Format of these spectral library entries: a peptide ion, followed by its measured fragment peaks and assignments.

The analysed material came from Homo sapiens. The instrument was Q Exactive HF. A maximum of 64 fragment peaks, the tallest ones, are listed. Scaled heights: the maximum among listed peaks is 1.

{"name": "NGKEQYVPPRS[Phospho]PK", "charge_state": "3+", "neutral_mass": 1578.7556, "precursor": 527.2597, "mz": [110.072, 112.087, 129.102, 130.086, 136.062, 136.076, 147.113, 165.890, 167.081, 175.119, 215.740, 215.750, 225.714, 226.119, 240.135, 244.165, 266.276, 272.172, 332.201, 346.672, 375.028, 376.693, 381.189, 420.236, 475.224, 557.266, 565.754, 566.341, 578.298, 600.310, 663.395, 664.322, 672.047, 692.522, 720.333, 761.371, 762.385], "h": [0.198, 0.176, 0.813, 0.121, 0.119, 0.527, 0.129, 0.089, 0.078, 0.200, 0.117, 0.184, 0.081, 0.117, 0.090, 0.302, 0.087, 0.107, 0.293, 0.178, 0.076, 0.077, 0.150, 0.161, 0.087, 0.175, 0.092, 0.272, 0.081, 0.118, 1.000, 0.105, 0.092, 0.081, 0.286, 0.319, 0.081], "ann": ["", "imm(R-NH3)", "y1-H2O+", "y1-NH3+", "", "imm(Y)", "y1+", "", "", "", "", "", "", "", "", "y2+", "", "a3+", "y6-H3PO4++", "", "", "", "y6++", "", "", "b5+", "", "y5-H3PO4+", "", "", "y6-H3PO4+", "y5+", "", "", "b6+", "y6+", "y6+ M+1"]}
Reliability: firm, 99%

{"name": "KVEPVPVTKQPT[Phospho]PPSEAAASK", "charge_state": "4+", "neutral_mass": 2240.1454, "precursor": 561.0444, "mz": [102.055, 110.072, 112.087, 113.071, 120.081, 126.055, 129.102, 130.087, 136.076, 147.113, 155.082, 169.134, 175.119, 181.097, 181.134, 197.128, 209.092, 230.150, 234.145, 238.118, 263.173, 272.172, 274.188, 283.512, 292.844, 325.195, 333.693, 339.203, 357.215, 358.209, 387.203, 401.465, 417.218, 424.764, 426.271, 429.220, 438.762, 454.266, 481.887, 502.934, 506.283, 512.301, 512.795, 531.258, 536.317, 553.334, 567.300, 618.659, 624.812, 651.317, 697.865, 701.370, 709.399, 746.854, 760.384, 769.876, 773.394, 795.930, 833.428, 857.438, 968.466, 1037.524, 1059.523, 1135.504], "h": [0.123, 0.323, 0.118, 0.153, 0.185, 0.108, 1.000, 0.127, 0.130, 0.171, 0.098, 0.293, 0.337, 0.103, 0.154, 0.193, 0.132, 0.186, 0.139, 0.130, 0.105, 0.133, 0.151, 0.165, 0.177, 0.105, 0.431, 0.107, 0.251, 0.146, 0.231, 0.118, 0.105, 0.114, 0.093, 0.212, 0.910, 0.370, 0.196, 0.098, 0.242, 0.518, 0.170, 0.328, 0.185, 0.748, 0.189, 0.154, 0.161, 0.176, 0.155, 0.118, 0.095, 0.098, 0.259, 0.120, 0.182, 0.106, 0.248, 0.611, 0.169, 0.250, 0.126, 0.137], "ann": ["imm(E)", "", "", "", "", "", "y1-H2O+", "y1-NH3+", "", "y1+", "", "", "", "", "", "", "", "", "y2+", "", "", "", "", "", "", "", "", "b3-H2O+", "b3+", "y4-H2O+", "", "", "", "", "a4+", "y9++", "", "b4+", "", "", "", "", "", "y15+++", "", "b5+", "", "", "", "", "y14-H3PO4++", "", "", "y14++", "y8+", "", "", "y16-H3PO4++", "b15++", "y9+", "", "y11-H3PO4+", "", "y11+"]}
Reliability: good, 90%
Other possibilities: KVEPVPVT[Phospho]KQPTPPSEAAASK, speculative, 10%